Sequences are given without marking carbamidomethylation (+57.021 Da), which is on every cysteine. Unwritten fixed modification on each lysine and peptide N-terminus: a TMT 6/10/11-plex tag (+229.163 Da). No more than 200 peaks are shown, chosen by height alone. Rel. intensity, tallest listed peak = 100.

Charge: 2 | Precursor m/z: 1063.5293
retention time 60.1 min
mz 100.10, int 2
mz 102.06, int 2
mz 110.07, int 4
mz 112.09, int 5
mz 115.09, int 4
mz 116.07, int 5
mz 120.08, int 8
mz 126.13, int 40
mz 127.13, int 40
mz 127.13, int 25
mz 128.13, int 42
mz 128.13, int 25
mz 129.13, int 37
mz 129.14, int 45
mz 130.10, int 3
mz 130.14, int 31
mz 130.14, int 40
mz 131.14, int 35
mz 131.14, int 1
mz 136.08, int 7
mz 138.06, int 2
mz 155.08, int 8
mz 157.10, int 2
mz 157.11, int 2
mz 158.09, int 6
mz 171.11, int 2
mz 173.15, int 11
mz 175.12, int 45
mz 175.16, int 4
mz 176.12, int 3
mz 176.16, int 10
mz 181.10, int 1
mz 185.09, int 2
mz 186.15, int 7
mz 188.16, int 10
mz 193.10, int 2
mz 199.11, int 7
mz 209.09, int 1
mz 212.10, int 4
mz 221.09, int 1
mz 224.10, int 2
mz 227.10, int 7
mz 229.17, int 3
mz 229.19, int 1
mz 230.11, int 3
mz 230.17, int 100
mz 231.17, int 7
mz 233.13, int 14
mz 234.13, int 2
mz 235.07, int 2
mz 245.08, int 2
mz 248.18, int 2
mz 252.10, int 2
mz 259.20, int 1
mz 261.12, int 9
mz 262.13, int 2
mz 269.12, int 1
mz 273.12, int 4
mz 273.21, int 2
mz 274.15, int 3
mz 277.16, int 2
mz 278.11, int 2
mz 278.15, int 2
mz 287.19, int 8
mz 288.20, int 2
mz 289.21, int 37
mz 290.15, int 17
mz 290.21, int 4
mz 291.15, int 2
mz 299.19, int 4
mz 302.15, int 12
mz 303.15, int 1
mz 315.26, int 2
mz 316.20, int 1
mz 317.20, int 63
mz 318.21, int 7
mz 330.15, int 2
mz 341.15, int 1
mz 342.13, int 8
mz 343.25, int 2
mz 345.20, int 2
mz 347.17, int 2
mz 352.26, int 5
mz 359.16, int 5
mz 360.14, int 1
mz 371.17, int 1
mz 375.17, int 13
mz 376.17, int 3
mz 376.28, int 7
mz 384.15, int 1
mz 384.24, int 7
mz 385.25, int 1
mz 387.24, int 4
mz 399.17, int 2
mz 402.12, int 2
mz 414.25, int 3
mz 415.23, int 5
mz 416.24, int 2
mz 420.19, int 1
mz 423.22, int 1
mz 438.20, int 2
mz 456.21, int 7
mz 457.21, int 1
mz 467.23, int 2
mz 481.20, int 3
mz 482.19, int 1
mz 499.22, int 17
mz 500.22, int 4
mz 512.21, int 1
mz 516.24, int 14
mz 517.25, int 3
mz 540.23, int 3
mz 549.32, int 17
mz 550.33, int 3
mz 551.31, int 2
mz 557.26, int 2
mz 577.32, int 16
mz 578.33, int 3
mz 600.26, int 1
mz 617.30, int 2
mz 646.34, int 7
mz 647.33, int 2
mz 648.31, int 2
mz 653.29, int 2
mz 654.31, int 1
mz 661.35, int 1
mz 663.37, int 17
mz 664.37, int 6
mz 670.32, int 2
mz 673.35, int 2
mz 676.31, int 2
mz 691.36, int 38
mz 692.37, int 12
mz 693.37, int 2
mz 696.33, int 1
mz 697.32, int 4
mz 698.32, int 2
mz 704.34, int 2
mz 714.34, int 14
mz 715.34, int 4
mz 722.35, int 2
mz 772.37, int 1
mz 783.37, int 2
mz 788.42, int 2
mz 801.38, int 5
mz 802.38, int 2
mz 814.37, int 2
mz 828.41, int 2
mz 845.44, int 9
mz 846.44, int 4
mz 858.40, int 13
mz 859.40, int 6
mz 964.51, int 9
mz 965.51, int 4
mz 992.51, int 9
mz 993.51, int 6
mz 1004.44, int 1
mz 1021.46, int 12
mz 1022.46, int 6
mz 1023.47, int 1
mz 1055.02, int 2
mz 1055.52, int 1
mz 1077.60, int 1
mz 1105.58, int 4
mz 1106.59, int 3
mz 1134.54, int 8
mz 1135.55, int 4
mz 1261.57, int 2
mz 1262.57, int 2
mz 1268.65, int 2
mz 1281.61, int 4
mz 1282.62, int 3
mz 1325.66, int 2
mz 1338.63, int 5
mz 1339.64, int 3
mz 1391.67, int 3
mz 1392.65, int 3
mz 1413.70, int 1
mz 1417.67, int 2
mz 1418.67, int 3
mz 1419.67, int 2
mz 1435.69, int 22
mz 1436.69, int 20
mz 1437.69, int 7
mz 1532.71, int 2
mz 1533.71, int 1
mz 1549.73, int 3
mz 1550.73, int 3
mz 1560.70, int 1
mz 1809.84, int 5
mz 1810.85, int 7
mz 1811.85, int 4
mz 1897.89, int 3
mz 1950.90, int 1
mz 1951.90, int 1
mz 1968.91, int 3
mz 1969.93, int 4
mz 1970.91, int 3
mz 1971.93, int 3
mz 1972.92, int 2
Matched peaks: 102.06 imm E, 112.09 imm R-17, 120.08 imm F, 126.13 reporter ion, 127.13 reporter ion, 127.13 reporter ion, 128.13 reporter ion, 128.13 reporter ion, 129.13 reporter ion, 129.14 reporter ion, 130.14 reporter ion, 130.14 reporter ion, 131.14 reporter ion, 131.14 reporter ion, 136.08 imm Y, 155.08 PG internal, 157.10 SP-28 internal, 157.11 y1-18, 158.09 y1-17, 171.11 PT-28 internal, 175.12 y1, 176.12 y1 M+1, 181.10 PT-18 internal, 185.09 SP internal, 193.10 YG-28 internal, 199.11 PT internal, 209.09 PE-18 internal, 212.10 NP internal, 221.09 YG internal, 227.10 PE internal, 230.17 cleaved tag, 231.17 cleaved tag M+1, 233.13 PY-28 internal, 234.13 PY-28 internal M+1, 245.08 ED internal, 261.12 PY internal, 262.13 PY internal M+1, 269.12 NPG internal, 273.12 y2-17, 277.16 LY internal, 278.11 YN internal, 289.21 a1, 290.15 y2, 290.21 a1 M+1, 291.15 y2 M+1, 302.15 PGF internal, 303.15 PGF internal M+1, 317.20 b1, 318.21 b1 M+1, 342.13 PED internal, 375.17 PYN internal, 376.17 PYN internal M+1, 414.25 b2, 415.23 PGFL internal, 416.24 PGFL internal M+1, 499.22 y4-17, 500.22 y4-17 M+1, 516.24 y4, 517.25 y4 M+1, 540.23 PTPED internal, 549.32 a3, 550.33 a3 M+1, 577.32 b3, 600.26 y5-17, 617.30 y5, 663.37 a4, 664.37 a4 M+1, 673.35 b4-18, 676.31 PYNPGF internal, 691.36 b4, 692.37 b4 M+1, 693.37 b4 M+2, 696.33 y6-18, 697.32 y6-17, 698.32 y6-17 M+1, 714.34 y6, 715.34 y6 M+1, 783.37 y7-18, 788.42 b5, 801.38 y7, 802.38 y7 M+1, 828.41 b6-17, 845.44 b6, 846.44 b6 M+1, 858.40 y8, 859.40 y8 M+1, 964.51 a7, 965.51 a7 M+1, 992.51 b7, 993.51 b7 M+1, 1004.44 y9-17, 1021.46 y9, 1022.46 y9 M+1, 1023.47 y9 M+2, 1055.02 precursor-17^2+, 1055.52 precursor-17^2+ M+1, 1077.60 a8, 1105.58 b8, 1106.59 b8 M+1, 1134.54 y10, 1135.55 y10 M+1, 1268.65 b9, 1281.61 y11, 1282.62 y11 M+1, 1325.66 b10, 1338.63 y12, 1339.64 y12 M+1, 1417.67 y13-18, 1418.67 y13-17, 1419.67 y13-17 M+1, 1435.69 y13, 1436.69 y13 M+1, 1437.69 y13 M+2, 1532.71 y14-17, 1533.71 y14-17 M+1, 1549.73 y14, 1550.73 y14 M+1, 1809.84 y16, 1810.85 y16 M+1, 1811.85 y16 M+2
Candidates, best first:
#1 SPYNPGFLYGSPTPEDR | 0.99
Modifications: only the fixed ones; Monoisotopic mass: 2125.0319 Da; Precursor error: +5.7 ppm; Matched intensity: 84%; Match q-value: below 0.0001; From protein: Alpha-sarcoglycan (Sgca, P82350); Protein's organism: Mus musculus; Neutral mass: 2125.044 Da

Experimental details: The sample originates from Mus musculus. The sample: material: skeletal muscle. Cleaved with trypsin. MS used: Q Exactive HF.